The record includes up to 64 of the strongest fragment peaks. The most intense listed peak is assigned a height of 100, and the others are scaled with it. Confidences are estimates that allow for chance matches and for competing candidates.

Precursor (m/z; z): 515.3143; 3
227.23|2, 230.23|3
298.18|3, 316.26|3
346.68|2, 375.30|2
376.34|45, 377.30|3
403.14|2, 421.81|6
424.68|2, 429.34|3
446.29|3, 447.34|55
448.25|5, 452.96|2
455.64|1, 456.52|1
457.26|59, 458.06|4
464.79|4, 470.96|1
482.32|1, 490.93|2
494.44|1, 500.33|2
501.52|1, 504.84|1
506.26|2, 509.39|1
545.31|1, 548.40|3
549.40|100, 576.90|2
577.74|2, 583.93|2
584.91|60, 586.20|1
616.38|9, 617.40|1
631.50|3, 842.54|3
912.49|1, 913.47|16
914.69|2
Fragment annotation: 316.26: y4^2, 376.34: y1, 377.30: y1 isotope, 421.81: b6^2, 429.34: y2-H2O, 447.34: y2, 457.26: b7^2, 464.79: y7^2, 549.40: b9^2, 584.91: b10^2, 616.38: b4, 617.40: b4 isotope, 631.50: y4, 842.54: b6, 913.47: b7
Best match: [TMT6plex]-AMLAPEALAAK[TMT6plex] 99%
Modified residues: a TMT 6/10/11-plex tag on the N-terminus and a TMT 6/10/11-plex tag on K11
Share of listed intensity explained: 86%
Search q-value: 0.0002
Source protein: Narbonolide/10-deoxymethynolide synthase PikA1 (PAPYR_8948, A0ABQ8U9J5)
Taxon: Paratrimastix pyriformis
Order taken from the database: A1-A4, P5-E6, L8-A9

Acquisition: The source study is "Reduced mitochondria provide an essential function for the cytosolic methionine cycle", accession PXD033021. Biological source: Paratrimastix pyriformis. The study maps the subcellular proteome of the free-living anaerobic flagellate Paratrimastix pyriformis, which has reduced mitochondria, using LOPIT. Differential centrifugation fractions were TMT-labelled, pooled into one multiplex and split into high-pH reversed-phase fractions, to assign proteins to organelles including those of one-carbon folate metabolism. The sample: material: cells; tmt channels: differential centrifugation subcellular fractions (LOPIT). Cleavage enzyme: trypsin. How were the spectra acquired? On Orbitrap Fusion, using CID. Fragment m/z values are accurate only to about 0.5.